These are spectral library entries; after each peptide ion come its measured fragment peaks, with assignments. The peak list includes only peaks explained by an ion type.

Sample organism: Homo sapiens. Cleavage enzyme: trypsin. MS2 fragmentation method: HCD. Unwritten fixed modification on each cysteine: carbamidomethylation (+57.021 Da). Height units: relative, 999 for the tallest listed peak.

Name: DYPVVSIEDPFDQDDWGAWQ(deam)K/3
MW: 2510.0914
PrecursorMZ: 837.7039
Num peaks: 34
173.128 228 int. SI-CO
197.128 725 int. PV
201.123 279 int. SI
213.087 125 int. DP
244.091 171 int. DQ
251.102 999 a2
258.145 246 y2-H2O
276.156 207 y2
279.097 298 b2
296.196 422 int. PVV
360.155 460 int. DPF
376.151 462 b3
383.230 202 int. PVVS
445.191 160 int. SIED
462.234 452 y3
533.273 219 y4
574.288 388 b5
590.294 653 y5
603.238 187 int. PFDQD
625.357 170 int. PVVSIE
643.307 134 b6-H2O
661.322 216 b6
738.811 127 y12-NH3++
747.318 519 y12++
756.400 142 b7-H2O
776.373 498 y6
891.401 324 y7
903.445 151 b8
1006.423 507 y8
1108.505 136 y19-NH3++
1117.008 134 y19++
1134.489 286 y9
1249.513 510 y10
1493.637 354 y12
Chance of being right: 99%

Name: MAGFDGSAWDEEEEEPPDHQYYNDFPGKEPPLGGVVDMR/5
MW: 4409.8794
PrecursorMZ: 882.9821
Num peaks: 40
120.081 288 F immonium
136.076 87 Y immonium
159.092 286 W immonium
175.089 101 a2
203.084 133 b2
241.082 219 int. EE-H2O
245.076 138 int. DE
259.092 310 int. EE
260.107 115 b3
283.176 200 int. PGK
302.113 84 int. WD
306.159 999 y2
370.125 113 int. EEE-H2O
374.117 109 int. DEE
388.136 109 int. EEE
412.217 223 int. PGKE
421.187 199 y3
484.595 110 y14+++
520.255 422 y4
520.781 601 y10++
522.197 148 b5
648.241 91 b7-H2O
676.343 119 y6
719.280 170 b8-H2O
726.386 840 y14++
733.365 524 y7
737.288 172 b8
799.920 268 y15++
846.457 92 y8
905.369 87 b9-H2O
910.100 649 y24+++
914.460 99 y17++
923.369 160 b9
943.496 157 y9
1038.394 210 b10
1040.560 853 y10
1167.437 143 b11
1169.612 163 y11
1296.482 108 b12
1425.532 99 b13
Chance of being right: 99%

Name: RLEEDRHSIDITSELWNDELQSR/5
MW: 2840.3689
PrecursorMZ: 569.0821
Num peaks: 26
159.092 940 W immonium
173.128 248 int. SI-CO
175.118 99 y1
201.124 201 int. SI
217.081 125 int. SE
262.151 201 y2
390.210 404 y3
417.873 152 b10+++
489.250 109 b12+++
503.295 507 y4
512.255 116 b8++
561.276 115 b14+++
626.306 722 b10++
632.335 327 y5
643.303 95 b5
682.849 254 b11++
724.365 118 b12-H2O++
733.371 200 b12++
747.362 446 y6
767.882 477 b13-H2O++
776.893 99 b13++
832.399 102 b14-H2O++
841.409 999 b14++
844.382 103 y7-NH3
861.408 373 y7
897.950 478 b15++
Chance of being right: 99%